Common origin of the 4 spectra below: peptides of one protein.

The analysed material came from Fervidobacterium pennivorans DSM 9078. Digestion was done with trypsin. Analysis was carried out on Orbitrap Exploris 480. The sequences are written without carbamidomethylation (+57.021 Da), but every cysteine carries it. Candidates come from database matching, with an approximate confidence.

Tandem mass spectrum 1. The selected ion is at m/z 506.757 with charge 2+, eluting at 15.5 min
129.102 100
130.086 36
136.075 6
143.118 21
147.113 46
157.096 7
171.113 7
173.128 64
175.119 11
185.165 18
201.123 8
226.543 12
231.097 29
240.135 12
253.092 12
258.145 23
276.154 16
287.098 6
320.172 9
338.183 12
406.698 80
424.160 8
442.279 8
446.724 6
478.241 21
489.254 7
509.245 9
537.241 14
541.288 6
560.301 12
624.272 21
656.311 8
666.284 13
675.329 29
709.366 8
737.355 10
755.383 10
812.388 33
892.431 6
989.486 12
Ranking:
#1 SLHDNGIEK - 0.99
Ion assignments:
- y1-H2O, 129.102
- y7(2+), 406.698
- a2, 173.128
- y1, 147.113
- y1-NH3, 130.086
- y7, 812.388
- y6, 675.329
- y2-H2O, 258.145
- b6, 624.272
- internal GI-CO, 143.118
- y2, 276.154
- y5, 560.301
- b3, 338.183
- internal HD, 253.092
- b7, 737.355
- b3-H2O, 320.172
- a7, 709.366
- b2, 201.123
- internal HDNG, 424.160
- internal GI, 171.113
- internal DNG, 287.098

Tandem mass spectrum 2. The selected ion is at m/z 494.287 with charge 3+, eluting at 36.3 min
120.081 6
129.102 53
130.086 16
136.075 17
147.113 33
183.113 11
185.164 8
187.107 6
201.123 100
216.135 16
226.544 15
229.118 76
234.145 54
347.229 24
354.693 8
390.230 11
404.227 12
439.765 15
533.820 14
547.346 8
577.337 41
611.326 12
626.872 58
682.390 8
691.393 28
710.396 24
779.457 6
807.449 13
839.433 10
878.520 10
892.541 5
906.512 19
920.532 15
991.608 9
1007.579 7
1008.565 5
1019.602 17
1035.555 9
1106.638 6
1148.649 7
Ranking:
#1 VEVSGVRPNPVLSK - 0.99
Ion assignments:
- a2, 201.123
- b2, 229.118
- y12(2+), 626.872
- y2, 234.145
- y1-H2O, 129.102
- y11(2+), 577.337
- y1, 147.113
- y13(2+), 691.393
- y3, 347.229
- y1-NH3, 130.086
- y2-H2O, 216.135
- y10(2+), 533.820
- y9-H2O, 991.608
- b10, 1035.555
- y13-H2O(2+), 682.390
- internal VS, 187.107
- y8-H2O, 892.541

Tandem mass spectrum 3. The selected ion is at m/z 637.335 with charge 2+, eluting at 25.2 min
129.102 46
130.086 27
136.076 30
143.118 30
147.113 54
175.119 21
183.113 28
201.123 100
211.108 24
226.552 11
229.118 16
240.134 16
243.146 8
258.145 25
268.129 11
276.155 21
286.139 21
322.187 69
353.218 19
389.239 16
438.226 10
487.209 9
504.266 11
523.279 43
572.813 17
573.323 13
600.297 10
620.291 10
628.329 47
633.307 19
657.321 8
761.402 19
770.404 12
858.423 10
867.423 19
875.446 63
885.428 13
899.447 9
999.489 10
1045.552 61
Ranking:
#1 EVGINKEDIEK - 0.99
Ion assignments:
- a2, 201.123
- y7, 875.446
- y9, 1045.552
- y1, 147.113
- precursor-H2O(2+), 628.329
- y1-H2O, 129.102
- y9(2+), 523.279
- y1-NH3, 130.086
- a3, 258.145
- b2-H2O, 211.108
- b3, 286.139
- y2, 276.155
- y6, 761.402
- b8-H2O, 867.423
- y5, 633.307
- y10(2+), 572.813
- b2, 229.118
- y3, 389.239
- b8, 885.428
- b7, 770.404
- y4, 504.266
- b3-H2O, 268.129
- y7-NH3, 858.423
- y7(2+), 438.226
- internal NK, 243.146

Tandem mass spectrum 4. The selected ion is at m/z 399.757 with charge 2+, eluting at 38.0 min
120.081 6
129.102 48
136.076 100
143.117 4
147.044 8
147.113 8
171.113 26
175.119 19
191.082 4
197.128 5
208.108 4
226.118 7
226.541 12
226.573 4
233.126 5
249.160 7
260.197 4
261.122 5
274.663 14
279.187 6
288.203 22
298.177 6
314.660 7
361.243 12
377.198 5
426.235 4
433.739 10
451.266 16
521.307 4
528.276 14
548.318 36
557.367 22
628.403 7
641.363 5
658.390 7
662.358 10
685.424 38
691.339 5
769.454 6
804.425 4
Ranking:
#1 IGAPVTLK - 0.99
Ion assignments:
- y1-H2O, 129.102
- y7, 685.424
- b2, 171.113
- y5, 557.367
- y3, 361.243
- y1, 147.113
- y6, 628.403
- internal GAP, 226.118
- y5(2+), 279.187
- internal PVT, 298.177
- a2, 143.117
- y2, 260.197
- b6-H2O, 521.307

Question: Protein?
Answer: Fe-dependent oxidoreductase, alcohol dehydrogenase (Ferpe_1959, H9UER4).

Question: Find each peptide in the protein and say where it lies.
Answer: SLHDNGIEK (55-63), VEVSGVRPNPVLSK (64-77), IGAPVTLK (336-343), EVGINKEDIEK (344-354).

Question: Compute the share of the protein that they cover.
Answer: 11% (42 of 385 residues).